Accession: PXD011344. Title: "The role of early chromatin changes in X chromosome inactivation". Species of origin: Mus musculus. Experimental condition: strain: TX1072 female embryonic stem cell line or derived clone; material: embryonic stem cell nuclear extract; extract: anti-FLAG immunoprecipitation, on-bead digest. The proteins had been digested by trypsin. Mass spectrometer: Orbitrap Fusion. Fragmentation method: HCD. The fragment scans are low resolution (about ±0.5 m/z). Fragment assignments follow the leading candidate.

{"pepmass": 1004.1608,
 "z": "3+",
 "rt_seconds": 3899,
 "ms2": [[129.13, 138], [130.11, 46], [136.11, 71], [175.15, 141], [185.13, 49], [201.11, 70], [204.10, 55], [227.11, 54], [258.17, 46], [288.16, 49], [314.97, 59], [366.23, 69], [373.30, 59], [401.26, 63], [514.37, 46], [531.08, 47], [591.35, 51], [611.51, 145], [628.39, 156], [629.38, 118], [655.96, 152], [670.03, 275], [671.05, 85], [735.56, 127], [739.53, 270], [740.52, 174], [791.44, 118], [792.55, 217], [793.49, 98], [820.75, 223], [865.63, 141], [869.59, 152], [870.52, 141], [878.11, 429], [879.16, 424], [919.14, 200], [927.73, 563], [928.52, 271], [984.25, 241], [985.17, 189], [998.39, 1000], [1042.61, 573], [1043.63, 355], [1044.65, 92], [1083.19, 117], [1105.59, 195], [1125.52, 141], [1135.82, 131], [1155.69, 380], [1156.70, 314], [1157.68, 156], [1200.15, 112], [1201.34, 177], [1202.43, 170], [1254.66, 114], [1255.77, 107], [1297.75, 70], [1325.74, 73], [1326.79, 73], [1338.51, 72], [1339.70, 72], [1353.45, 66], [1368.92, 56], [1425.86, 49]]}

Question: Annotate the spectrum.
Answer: 175.15 = y1+ | 201.11 = y3++ | 288.16 = y2+ | 373.30 = b7++ | 401.26 = y3+ | 514.37 = y4+ | 611.51 = y5+ | 739.53 = y6+ | 998.39 = parent-H2O+++ | 1042.61 = y9+ | 1043.63 = y9+ isotope | 1155.69 = y10+ | 1156.70 = y10+ isotope | 1254.66 = y11+ | 1255.77 = y11+ isotope | 1368.92 = y12+ | 1425.86 = y13+

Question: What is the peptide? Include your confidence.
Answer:
1) CLDGQPMKCNLHMNGNVITSDQPILLR 99%